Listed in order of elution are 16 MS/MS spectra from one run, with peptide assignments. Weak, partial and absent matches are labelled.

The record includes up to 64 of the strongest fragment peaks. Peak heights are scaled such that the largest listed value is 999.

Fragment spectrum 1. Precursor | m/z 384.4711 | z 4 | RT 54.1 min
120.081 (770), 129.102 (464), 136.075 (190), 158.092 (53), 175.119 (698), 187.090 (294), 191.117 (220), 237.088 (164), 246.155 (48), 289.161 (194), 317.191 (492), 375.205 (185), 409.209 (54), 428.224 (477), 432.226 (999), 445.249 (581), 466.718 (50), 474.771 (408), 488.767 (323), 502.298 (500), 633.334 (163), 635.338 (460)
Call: GALKNHQNLIQAAR isolated at M+1
Probability correct: 0.99
Close rivals: none found
Monoisotopic mass: 1532.8536 Da
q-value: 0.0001
Species: Pseudomonas putida
Residues whose order the peaks leave open: G1-Q7
Fragment assignments: 158.092 = y1-NH3 | 175.119 = y1 | 246.155 = y2 | 317.191 = y3 | 375.205 = b7 2+ | 428.224 = y4-NH3 | 432.226 = b8 2+ | 445.249 = y4 | 488.767 = b9 2+

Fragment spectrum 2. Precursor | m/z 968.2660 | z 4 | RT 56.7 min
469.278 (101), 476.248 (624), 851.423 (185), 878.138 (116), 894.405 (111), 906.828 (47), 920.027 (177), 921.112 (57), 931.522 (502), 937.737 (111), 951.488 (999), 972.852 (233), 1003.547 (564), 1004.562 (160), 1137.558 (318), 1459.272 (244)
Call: AKPQPPKPEKKPEPPKEAPPTEQTVDAPPSNSPPQK isolated at M+3
Probability correct: 0.55
Close rivals: none found
Fragment assignments: 469.278 = y4 | 476.248 = y9 2+ | 951.488 = y9 | 972.852 = b27 3+ | 1137.558 = y11

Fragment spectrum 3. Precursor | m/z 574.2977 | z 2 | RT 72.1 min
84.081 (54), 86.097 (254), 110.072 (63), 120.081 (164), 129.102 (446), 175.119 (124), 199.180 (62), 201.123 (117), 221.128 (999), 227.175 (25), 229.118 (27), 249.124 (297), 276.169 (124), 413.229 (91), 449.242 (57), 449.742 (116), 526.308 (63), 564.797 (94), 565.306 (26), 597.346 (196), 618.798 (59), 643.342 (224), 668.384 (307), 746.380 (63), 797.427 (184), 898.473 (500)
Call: TFTEAALHTR isolated at M+1
Probability correct: 0.99
Close rivals: none found
Monoisotopic mass: 1145.5829 Da
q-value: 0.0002
Species: Pseudomonas putida
Residues whose order the peaks leave open: T1-F2
Fragment assignments: 86.097 = L/I immonium | 110.072 = H immonium | 120.081 = F immonium | 175.119 = y1 | 221.128 = a2 | 249.124 = b2 | 276.169 = y2 | 413.229 = y3 | 449.742 = y8 2+ | 526.308 = y4 | 564.797 = prec-H2O 2+ | 597.346 = y5 | 668.384 = y6 | 797.427 = y7 | 898.473 = y8

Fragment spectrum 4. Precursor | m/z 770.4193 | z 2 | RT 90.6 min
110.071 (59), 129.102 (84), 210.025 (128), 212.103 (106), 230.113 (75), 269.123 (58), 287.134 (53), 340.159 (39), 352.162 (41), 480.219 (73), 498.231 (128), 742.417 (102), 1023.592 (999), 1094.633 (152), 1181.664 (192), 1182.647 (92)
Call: AGTQSAPAIQATVARP isolated at M+1
Probability correct: 0.90
Close rivals: none found
Monoisotopic mass: 1537.8213 Da
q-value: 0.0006
Species: Pseudomonas putida
Residues whose order the peaks leave open: A1-T3, P7-I9, Q10-P16
Fragment assignments: 212.103 = b3-H2O | 230.113 = b3 | 269.123 = internal GTQ-H2O | 287.134 = internal GTQ | 340.159 = b4-H2O | 498.231 = b6-H2O | 742.417 = y7 | 1023.592 = y10 | 1094.633 = y11 | 1181.664 = y12

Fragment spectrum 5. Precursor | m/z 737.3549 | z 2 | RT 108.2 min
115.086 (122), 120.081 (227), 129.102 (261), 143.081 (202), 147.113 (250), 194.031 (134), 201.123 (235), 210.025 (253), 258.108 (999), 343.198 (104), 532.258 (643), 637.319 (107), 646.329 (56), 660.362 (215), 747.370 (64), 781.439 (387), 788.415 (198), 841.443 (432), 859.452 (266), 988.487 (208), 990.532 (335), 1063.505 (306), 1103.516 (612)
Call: AADLDEAQAQ[Deamidated]EALK
Probability correct: 0.80
Close rivals: AADLDEAQ[Deamidated]AQEALK (confidence 0.10)
Species: Pseudomonas putida
Fragment assignments (best match): 115.086 = a2 | 129.102 = y1-H2O | 143.081 = b2 | 147.113 = y1 | 258.108 = b3 | 660.362 = y6 | 788.415 = y7 | 841.443 = y8-H2O | 859.452 = y8 | 988.487 = y9 | 1103.516 = y10

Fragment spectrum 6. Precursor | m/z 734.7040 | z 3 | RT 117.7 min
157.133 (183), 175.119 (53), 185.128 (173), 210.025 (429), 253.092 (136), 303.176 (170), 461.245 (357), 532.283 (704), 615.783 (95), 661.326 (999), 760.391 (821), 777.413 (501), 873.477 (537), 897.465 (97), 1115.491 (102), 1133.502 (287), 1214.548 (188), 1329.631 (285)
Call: AIMEAADKTDSPVIVQ[Deamidated]ASAGAR
Probability correct: 0.90
Close rivals: none found
Monoisotopic mass: 2201.0998 Da
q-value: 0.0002
Species: Pseudomonas putida
Residues whose order the peaks leave open: A1-I2, M3-S11, S18-A19, G20-A21
Fragment assignments: 157.133 = a2 | 175.119 = y1 | 185.128 = b2 | 303.176 = y3 | 461.245 = y5 | 532.283 = y6 | 615.783 = b12 2+ | 661.326 = y7 | 760.391 = y8 | 873.477 = y9 | 1115.491 = b11-H2O | 1133.502 = b11 | 1329.631 = b13

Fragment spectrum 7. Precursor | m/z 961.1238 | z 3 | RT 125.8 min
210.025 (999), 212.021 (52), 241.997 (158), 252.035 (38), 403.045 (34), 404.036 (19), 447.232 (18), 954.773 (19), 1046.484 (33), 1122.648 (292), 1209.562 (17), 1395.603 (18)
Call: VSISGHTDAKPYAGTGEYGNWELSANR isolated at M+1
Probability correct: 0.60
Close rivals: none found
Fragment assignments: 447.232 = y4 | 954.773 = prec-H2O 3+ | 1046.484 = y9 | 1209.562 = y10 | 1395.603 = y12

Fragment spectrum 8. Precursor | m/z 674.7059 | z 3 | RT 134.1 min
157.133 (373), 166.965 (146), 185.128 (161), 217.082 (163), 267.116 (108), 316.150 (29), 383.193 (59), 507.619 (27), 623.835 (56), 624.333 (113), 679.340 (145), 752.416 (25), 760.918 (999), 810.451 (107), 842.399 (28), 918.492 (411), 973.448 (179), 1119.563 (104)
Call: ALSEVPAALRPEVFHQAGK isolated at M+2
Probability correct: 0.60
Close rivals: none found
Fragment assignments: 157.133 = a2 | 185.128 = b2 | 217.082 = internal SE | 316.150 = internal SEV | 383.193 = b4-H2O | 752.416 = y14-NH3 2+ | 760.918 = y14 2+ | 810.451 = y15 2+ | 918.492 = y17 2+

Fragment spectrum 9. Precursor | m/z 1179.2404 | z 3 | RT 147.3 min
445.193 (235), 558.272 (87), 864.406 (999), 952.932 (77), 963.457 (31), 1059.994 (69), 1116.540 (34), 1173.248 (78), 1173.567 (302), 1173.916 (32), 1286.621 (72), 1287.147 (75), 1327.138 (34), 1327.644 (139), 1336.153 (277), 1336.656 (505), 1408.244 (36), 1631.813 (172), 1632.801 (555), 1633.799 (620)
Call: ETLEYHHDKHHNTYVVN[Deamidated]LNNLVPGTEFEGK
Probability correct: 0.40
Close rivals: ETLEYHHDKHHNTYVVNLNNLVPGTEFEGK isolated at M+1 (confidence 0.10)
Fragment assignments (best match): 864.406 = y8 | 952.932 = b15 2+ | 1059.994 = b17 2+ | 1116.540 = b18 2+ | 1173.248 = prec-H2O 3+ | 1173.567 = b19 2+ | 1286.621 = y12-H2O | 1327.644 = b22-H2O 2+ | 1336.656 = b22 2+ | 1631.813 = y15

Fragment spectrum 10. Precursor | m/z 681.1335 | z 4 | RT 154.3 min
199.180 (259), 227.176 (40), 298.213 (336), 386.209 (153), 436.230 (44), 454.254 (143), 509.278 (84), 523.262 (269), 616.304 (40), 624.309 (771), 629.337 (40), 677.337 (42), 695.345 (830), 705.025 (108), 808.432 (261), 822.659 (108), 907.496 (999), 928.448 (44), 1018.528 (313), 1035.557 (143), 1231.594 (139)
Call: ALIIGGQTFGKGTVQTIQPLNHGELK isolated at M+1
Probability correct: 0.60
Close rivals: none found
Fragment assignments: 199.180 = internal LI-CO | 227.176 = internal LI | 298.213 = b3 | 454.254 = y8 2+ | 509.278 = y9-H2O 2+ | 808.432 = y23 3+ | 907.496 = y8 | 1018.528 = y9-NH3 | 1035.557 = y9

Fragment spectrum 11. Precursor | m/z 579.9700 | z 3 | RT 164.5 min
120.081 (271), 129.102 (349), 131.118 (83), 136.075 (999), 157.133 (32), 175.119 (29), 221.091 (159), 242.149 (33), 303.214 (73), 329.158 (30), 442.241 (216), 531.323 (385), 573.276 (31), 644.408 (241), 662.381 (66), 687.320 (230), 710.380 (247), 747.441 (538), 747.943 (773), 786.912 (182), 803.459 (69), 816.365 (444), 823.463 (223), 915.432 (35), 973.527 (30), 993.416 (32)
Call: IAGKPENIVENMIN[Ammonia-loss]GR
Probability correct: 0.70
Close rivals: none found
Fragment assignments: 157.133 = a2 | 175.119 = y1 | 242.149 = b3 | 329.158 = y3 | 442.241 = y4 | 573.276 = y5 | 687.320 = y6 | 710.380 = b7 | 816.365 = y7 | 823.463 = b8 | 915.432 = y8

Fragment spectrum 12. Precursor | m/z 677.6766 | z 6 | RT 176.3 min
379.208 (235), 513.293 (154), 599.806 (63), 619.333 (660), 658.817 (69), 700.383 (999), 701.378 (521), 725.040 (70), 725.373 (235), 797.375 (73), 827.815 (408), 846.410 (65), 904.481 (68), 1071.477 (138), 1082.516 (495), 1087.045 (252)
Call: KLLEEQYAPSLVVGHHADGGAPVVFEPHPTYDNLFGR isolated at M+1
Probability correct: 0.60
Close rivals: none found
Fragment assignments: 379.208 = y3 | 658.817 = y11 2+ | 725.040 = b21 3+ | 725.373 = b21 3+ M+1 | 846.410 = y14 2+ | 904.481 = b7 | 1082.516 = y9 | 1087.045 = b21 2+

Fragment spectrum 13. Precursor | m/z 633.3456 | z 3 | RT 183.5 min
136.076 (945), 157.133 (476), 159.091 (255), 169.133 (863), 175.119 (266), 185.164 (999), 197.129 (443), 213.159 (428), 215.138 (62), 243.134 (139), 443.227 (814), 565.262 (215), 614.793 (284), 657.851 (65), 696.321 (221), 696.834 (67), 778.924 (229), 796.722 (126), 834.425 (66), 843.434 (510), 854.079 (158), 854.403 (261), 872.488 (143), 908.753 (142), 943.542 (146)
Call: VLELEEQ[Deamidated]LAAAKDQALR
Probability correct: 0.85
Close rivals: none found
Monoisotopic mass: 1897.0157 Da
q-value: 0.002
Species: Pseudomonas putida
Residues whose order the peaks leave open: V1-L2, L4-E5, E6-L8, A10-L16
Fragment assignments: 175.119 = y1 | 185.164 = a2 | 213.159 = b2 | 443.227 = internal AKDQ | 657.851 = y12 2+ | 778.924 = y14 2+ | 834.425 = y15-H2O 2+ | 843.434 = y15 2+ | 872.488 = y8 | 943.542 = y9

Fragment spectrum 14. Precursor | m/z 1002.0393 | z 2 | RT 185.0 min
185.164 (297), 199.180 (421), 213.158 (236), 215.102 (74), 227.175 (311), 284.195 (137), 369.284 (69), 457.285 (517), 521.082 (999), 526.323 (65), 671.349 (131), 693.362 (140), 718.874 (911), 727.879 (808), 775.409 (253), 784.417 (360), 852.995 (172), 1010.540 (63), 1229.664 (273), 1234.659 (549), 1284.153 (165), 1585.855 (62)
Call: LLGLEKPVEM[Oxidation]TGTSILVDA isolated at M+1
Probability correct: 0.85
Close rivals: none found
Monoisotopic mass: 2001.0704 Da
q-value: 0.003
Species: Pseudomonas putida
Residues whose order the peaks leave open: L4-E5, K6-T11, G12-T13, S14-I15, L16-A19
Fragment assignments: 199.180 = a2 | 227.175 = b2 | 284.195 = b3 | 526.323 = b5 | 693.362 = b13 2+ | 727.879 = b14-H2O 2+ | 775.409 = y8 | 784.417 = b15-H2O 2+ | 1585.855 = b15

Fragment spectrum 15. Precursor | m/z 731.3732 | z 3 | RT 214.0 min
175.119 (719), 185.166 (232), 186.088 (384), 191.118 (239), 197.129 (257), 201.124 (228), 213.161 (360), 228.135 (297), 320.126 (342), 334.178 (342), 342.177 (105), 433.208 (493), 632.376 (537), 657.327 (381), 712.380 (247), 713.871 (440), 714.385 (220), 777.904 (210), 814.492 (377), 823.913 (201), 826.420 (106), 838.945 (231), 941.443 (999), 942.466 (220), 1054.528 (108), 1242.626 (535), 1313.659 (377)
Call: LGFDLGYIASTLN[Deamidated]NHTDIAR
Probability correct: 0.90
Close rivals: LGFDLGYIASTLNN[Deamidated]HTDIAR (confidence 0.05)
Monoisotopic mass: 2191.0909 Da
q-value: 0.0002
Species: Pseudomonas putida
Residues whose order the peaks leave open: L1-D4, G6-Y7, S10-T11, H15-A19
Fragment assignments (best match): 175.119 = y1 | 320.126 = internal GFD | 334.178 = internal LGY | 433.208 = b4 | 657.327 = y12 2+ | 712.380 = y6 | 713.871 = y13 2+ | 823.913 = y15 2+ | 826.420 = y7 | 941.443 = y8 | 1054.528 = y9 | 1242.626 = y11 | 1313.659 = y12

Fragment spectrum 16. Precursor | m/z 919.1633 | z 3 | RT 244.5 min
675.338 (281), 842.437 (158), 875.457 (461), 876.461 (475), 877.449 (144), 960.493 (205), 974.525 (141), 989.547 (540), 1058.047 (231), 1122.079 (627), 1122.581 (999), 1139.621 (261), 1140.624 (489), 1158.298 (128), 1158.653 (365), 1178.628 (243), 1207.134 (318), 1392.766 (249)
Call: VLQGIGAGGMVSVSQAIIGDFVPPRER isolated at M+2
Probability correct: 0.30
Close rivals: VIQGIGAGGMVSVSQAIIGDFVPPRER isolated at M+2 (confidence 0.30)
Fragment assignments (best match): 877.449 = y16-NH3 2+ | 1058.047 = y20 2+ | 1122.079 = y22 2+ | 1122.581 = y22 2+ M+1 | 1178.628 = y23 2+ | 1207.134 = y24 2+

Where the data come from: Sample from Pseudomonas putida KT2440. Experimental condition: strain: PaW85 (KT2440 isogenic); material: whole cells; genotype: rluA deletion; medium: M9 glucose + casamino acids; time: mid-log phase. Protease: trypsin. The mass spectrometer was LTQ Orbitrap XL.